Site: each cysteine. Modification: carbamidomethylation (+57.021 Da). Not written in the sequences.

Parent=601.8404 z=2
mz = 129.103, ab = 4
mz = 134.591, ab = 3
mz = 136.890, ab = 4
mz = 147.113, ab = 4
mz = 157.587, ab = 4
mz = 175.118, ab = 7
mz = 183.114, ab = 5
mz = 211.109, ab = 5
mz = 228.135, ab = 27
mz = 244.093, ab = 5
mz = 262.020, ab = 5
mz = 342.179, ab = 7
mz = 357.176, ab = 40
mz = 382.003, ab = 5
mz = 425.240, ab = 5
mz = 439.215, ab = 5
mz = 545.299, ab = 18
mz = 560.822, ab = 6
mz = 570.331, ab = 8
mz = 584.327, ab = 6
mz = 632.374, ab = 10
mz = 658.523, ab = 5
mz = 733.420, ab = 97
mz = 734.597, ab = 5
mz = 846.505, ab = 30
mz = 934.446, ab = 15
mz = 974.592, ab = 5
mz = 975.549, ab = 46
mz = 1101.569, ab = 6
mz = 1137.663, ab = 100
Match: LNEITSELKR
ID confidence: confident
Also possible: n/a
Modifications: none | Calculated monoisotopic mass: 1201.6667 Da | Error: -0.3 ppm | Explained intensity: 58% | Bonds covered: 6 of 9 | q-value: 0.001 | Protein match: Defective in cullin neddylation protein (LOC113491980, A0A7E5V9Q9) | Protein positions: 193-202 | Organism: Trichoplusia ni
Identified fragments: 175.118 -> y1 | 211.109 -> b2-NH3 | 228.135 -> b2 | 244.093 -> internal-NE | 357.176 -> b3 | 545.299 -> y9++ | 632.374 -> y5 | 733.420 -> y6 | 846.505 -> y7 | 975.549 -> y8

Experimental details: Organisms in this study: Spodoptera frugiperda and Trichoplusia ni. Sample details: strain: High Five; material: cells; extract: tryptic peptides, high pH reversed-phase prefractionated; method: MaxQuant Andromeda peak list, HCD FTMS. The digestion used trypsin. Where isotope peaks gave a fragment's charge, it was converted to its singly charged m/z.